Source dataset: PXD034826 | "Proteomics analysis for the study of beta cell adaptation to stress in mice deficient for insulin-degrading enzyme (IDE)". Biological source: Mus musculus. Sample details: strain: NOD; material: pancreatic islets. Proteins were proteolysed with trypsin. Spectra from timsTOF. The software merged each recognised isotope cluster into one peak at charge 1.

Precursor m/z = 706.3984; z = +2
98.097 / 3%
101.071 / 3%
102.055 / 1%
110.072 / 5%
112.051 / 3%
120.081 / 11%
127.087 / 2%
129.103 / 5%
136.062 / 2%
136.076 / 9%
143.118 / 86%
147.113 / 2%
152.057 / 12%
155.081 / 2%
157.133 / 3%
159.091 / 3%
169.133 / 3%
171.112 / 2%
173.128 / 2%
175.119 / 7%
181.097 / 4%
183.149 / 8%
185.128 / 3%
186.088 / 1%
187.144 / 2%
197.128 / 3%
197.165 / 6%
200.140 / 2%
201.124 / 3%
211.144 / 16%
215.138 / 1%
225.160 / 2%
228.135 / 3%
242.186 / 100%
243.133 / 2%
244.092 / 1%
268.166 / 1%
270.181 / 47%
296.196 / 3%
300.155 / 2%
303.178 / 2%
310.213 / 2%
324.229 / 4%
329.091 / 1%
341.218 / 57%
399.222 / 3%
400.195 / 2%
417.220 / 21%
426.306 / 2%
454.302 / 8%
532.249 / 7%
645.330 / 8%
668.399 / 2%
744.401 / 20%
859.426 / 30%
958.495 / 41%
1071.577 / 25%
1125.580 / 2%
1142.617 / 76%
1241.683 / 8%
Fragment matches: 101.071 [imm Q]; 143.118 [a1]; 157.133 [internal AI-CO]; 171.112 [b1]; 175.119 [y1]; 185.128 [internal AI]; 242.186 [a2]; 244.092 [internal DQ]; 270.181 [b2]; 341.218 [b3]; 399.222 [internal AIVD]; 400.195 [y3-NH3]; 417.220 [y3]; 426.306 [a4]; 454.302 [b4]; 532.249 [y4]; 645.330 [y5]; 668.399 [b6]; 744.401 [y6]; 859.426 [y7]; 958.495 [y8]; 1071.577 [y9]; 1125.580 [y10-NH3]; 1142.617 [y10]; 1241.683 [y11]
Call: [+57.0215]-LVAIVDVIDQNR (confidence 0.85)
Elemental formula: C61H106N18O20
Monoisotopic mass: 1410.7831 Da
Explained intensity: 81%
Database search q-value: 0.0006